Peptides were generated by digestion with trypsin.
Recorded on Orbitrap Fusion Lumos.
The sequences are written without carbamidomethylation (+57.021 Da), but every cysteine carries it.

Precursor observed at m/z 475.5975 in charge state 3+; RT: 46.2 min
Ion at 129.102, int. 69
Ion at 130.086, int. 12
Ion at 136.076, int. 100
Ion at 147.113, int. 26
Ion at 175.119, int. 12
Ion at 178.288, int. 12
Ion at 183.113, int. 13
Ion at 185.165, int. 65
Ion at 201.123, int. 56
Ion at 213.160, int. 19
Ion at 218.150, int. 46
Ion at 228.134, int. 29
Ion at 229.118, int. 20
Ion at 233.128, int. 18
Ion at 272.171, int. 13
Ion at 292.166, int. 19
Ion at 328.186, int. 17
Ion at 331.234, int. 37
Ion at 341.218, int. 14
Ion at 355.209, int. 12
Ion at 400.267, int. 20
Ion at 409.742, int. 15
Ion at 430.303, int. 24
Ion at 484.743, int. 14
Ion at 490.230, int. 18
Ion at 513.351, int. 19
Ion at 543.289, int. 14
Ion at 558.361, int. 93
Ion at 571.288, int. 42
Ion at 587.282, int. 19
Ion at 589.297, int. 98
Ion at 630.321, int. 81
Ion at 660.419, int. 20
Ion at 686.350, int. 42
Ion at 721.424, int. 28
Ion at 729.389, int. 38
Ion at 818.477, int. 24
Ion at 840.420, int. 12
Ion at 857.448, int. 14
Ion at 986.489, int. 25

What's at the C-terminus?
K (lysine).

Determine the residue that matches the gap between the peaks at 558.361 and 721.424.
The gap amounts to 163.063; the matching residue is tyrosine (Y) at residue mass 163.063.

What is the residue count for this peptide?
Length: 13 residues.

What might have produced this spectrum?
- ESYKVPYGAVLAK | confident

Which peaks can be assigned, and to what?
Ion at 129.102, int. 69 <y1-18>
Ion at 130.086, int. 12 <y1-17>
Ion at 136.076, int. 100 <imm(Y)>
Ion at 147.113, int. 26 <y1>
Ion at 175.119, int. 12 <none>
Ion at 178.288, int. 12 <none>
Ion at 183.113, int. 13 <none>
Ion at 185.165, int. 65 <internal VL-28>
Ion at 201.123, int. 56 <y2-17>
Ion at 213.160, int. 19 <internal VL>
Ion at 218.150, int. 46 <y2>
Ion at 228.134, int. 29 <internal GAV>
Ion at 229.118, int. 20 <none>
Ion at 233.128, int. 18 <none>
Ion at 272.171, int. 13 <none>
Ion at 292.166, int. 19 <internal YK>
Ion at 328.186, int. 17 <none>
Ion at 331.234, int. 37 <y3>
Ion at 341.218, int. 14 <internal GAVL>
Ion at 355.209, int. 12 <none>
Ion at 400.267, int. 20 <none>
Ion at 409.742, int. 15 <y8^2>
Ion at 430.303, int. 24 <y4>
Ion at 484.743, int. 14 <none>
Ion at 490.230, int. 18 <b4-18>
Ion at 513.351, int. 19 <none>
Ion at 543.289, int. 14 <none>
Ion at 558.361, int. 93 <y6>
Ion at 571.288, int. 42 <none>
Ion at 587.282, int. 19 <none>
Ion at 589.297, int. 98 <b5-18>
Ion at 630.321, int. 81 <none>
Ion at 660.419, int. 20 <none>
Ion at 686.350, int. 42 <b6-18>
Ion at 721.424, int. 28 <y7>
Ion at 729.389, int. 38 <none>
Ion at 818.477, int. 24 <y8>
Ion at 840.420, int. 12 <none>
Ion at 857.448, int. 14 <none>
Ion at 986.489, int. 25 <none>

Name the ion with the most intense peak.
The m/z 136.076 peak is imm(Y), meaning the immonium ion of tyrosine.

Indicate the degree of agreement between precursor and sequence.
m/z calculated: 475.5976. Resulting error: -0.3 ppm.